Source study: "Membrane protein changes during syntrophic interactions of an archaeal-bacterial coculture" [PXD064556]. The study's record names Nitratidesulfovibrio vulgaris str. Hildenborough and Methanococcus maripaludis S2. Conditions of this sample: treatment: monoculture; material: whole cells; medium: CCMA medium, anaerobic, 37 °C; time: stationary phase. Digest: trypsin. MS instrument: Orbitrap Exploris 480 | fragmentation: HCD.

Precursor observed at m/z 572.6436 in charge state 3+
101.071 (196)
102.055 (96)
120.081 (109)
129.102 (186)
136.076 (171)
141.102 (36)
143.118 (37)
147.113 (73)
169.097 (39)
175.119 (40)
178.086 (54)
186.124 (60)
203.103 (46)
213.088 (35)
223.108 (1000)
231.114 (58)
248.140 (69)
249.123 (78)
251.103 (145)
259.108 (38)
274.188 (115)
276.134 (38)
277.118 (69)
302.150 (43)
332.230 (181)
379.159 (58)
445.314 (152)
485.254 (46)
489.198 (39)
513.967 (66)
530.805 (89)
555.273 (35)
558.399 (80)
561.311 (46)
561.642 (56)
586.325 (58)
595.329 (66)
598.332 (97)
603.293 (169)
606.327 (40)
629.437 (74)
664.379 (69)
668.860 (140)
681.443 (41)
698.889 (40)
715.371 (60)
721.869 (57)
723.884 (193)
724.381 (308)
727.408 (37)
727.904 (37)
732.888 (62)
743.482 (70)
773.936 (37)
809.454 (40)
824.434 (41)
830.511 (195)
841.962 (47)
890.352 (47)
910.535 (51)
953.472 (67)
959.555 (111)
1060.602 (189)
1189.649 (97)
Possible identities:
1) AREQLPEEVFKDVR: 90%
Error: +5.1 ppm
Cleavages seen: 6 of 13
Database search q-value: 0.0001
Peak annotations:
ion	m/z
imm(Q)	101.071
y2	274.188
imm(F)	120.081
b5	598.332
imm(E)	102.055
y5	664.379
b8	953.472
b12^2+	721.869
b7	824.434
y1	175.119
Probable second peptide in the scan: SYQFETESNALIGKK, 3+, precursor 572.29. Ions: y1 147.113, b2 251.103, y3 332.230, y4 445.314, y5 558.399, y6 629.437, y7 743.482, y8 830.511, y9 959.555, y10 1060.602, y11 1189.649